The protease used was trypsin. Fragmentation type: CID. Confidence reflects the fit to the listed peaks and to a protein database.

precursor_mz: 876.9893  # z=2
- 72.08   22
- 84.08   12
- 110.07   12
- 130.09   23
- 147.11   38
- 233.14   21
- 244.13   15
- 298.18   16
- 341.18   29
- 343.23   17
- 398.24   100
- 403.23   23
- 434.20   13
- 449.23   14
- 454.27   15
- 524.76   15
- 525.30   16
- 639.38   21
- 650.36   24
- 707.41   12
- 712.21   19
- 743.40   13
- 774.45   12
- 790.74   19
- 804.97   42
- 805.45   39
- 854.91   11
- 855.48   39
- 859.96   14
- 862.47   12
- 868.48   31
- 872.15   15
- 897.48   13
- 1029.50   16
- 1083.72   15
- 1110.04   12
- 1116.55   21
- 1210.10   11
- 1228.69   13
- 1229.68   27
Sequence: [Carbamyl]-TPVLAAFLHGISNNKK, weak
Neutral mass: 1751.964 Da
Assignments:
V immonium: 72.08
K-NH3 immonium: 84.08
H immonium: 110.07
y1-NH3: 130.09
y1: 147.11
b3: 341.18
b4: 454.27
b5: 525.30
y12^2: 650.36
b7: 743.40
y15^2: 804.97
precursor-NH3^2: 868.48
y8: 897.48
y11: 1228.69